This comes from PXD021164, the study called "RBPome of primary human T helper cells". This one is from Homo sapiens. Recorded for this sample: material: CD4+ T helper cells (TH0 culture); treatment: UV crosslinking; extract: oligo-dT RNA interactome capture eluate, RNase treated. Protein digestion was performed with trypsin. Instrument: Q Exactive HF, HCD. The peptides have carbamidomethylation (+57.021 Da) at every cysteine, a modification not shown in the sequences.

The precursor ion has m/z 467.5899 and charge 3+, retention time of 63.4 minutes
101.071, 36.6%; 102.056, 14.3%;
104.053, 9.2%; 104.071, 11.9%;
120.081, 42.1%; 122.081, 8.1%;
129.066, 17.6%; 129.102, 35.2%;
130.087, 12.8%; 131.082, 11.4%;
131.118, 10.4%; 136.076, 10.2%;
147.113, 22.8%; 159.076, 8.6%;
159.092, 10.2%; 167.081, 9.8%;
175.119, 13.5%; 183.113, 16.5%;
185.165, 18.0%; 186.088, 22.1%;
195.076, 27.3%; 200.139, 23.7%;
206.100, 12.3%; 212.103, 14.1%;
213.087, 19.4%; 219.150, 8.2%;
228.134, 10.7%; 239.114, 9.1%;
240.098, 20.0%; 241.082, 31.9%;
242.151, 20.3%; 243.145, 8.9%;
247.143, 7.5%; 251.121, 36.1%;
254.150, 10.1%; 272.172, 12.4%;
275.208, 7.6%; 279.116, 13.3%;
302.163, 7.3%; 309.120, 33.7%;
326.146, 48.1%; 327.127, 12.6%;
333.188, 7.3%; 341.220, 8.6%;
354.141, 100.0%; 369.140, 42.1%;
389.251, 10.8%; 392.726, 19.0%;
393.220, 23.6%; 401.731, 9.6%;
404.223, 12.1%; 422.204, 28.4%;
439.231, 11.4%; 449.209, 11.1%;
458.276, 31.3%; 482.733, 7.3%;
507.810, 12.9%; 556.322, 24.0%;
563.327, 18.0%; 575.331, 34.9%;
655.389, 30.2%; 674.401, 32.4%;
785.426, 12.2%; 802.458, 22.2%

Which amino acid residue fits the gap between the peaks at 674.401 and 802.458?
Observed difference: 128.057. Matching residue: glutamine (Q). Residue mass: 128.059.

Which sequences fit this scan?
EEQVIQVWNKK, 99%

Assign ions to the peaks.
147.113 -> y1, 275.208 -> y2, 389.251 -> y3, 575.331 -> y4, 674.401 -> y5, 802.458 -> y6, 401.731 -> y6++, 458.276 -> y7++, 507.810 -> y8++, 129.102 -> y1-H2O, 130.087 -> y1-NH3, 785.426 -> y6-NH3, 393.220 -> y6-NH3++, 563.327 -> y9-NH3++, 241.082 -> b2-H2O, 369.140 -> b3-H2O, 102.056 -> a1, 341.220 -> QVI internal, 101.071 -> imm Q, 159.092 -> imm W